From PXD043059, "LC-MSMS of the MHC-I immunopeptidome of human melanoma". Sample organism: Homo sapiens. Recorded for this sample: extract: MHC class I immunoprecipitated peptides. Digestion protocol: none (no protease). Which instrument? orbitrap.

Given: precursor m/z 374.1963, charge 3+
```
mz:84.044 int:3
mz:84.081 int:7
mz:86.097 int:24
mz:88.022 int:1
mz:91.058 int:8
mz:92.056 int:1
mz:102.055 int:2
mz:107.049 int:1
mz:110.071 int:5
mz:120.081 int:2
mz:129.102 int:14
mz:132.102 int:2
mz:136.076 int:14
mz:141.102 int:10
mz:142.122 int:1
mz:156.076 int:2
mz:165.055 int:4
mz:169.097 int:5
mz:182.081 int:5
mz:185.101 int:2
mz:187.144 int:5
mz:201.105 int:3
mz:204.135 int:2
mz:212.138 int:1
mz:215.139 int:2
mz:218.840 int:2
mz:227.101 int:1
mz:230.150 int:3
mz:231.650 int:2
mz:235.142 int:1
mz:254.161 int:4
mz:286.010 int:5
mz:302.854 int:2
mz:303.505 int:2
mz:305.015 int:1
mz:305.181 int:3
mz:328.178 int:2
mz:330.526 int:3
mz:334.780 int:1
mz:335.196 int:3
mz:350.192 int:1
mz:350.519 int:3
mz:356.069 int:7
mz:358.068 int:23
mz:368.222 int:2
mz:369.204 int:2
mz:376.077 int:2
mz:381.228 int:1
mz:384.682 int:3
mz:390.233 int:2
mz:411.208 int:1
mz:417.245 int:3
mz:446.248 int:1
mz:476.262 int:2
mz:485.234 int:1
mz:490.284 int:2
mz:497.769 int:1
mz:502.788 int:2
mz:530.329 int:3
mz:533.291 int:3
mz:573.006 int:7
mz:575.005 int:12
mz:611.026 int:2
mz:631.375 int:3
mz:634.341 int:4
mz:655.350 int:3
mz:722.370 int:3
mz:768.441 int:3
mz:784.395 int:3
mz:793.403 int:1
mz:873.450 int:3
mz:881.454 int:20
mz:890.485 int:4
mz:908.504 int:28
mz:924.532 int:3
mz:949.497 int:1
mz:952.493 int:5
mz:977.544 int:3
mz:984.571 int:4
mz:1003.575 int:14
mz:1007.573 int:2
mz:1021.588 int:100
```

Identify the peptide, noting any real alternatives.
APAPETREHL (almost certain)

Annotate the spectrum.
84.044 (immonium E-H2O), 86.097 (immonium L/I), 102.055 (immonium E), 110.071 (immonium H), 132.102 (y1+), 141.102 (a2+), 169.097 (b2+), 212.138 (a3+), 328.178 (y5++), 350.519 (y9+++), 655.350 (y5+), 784.395 (y6+), 881.454 (y7+), 952.493 (y8+)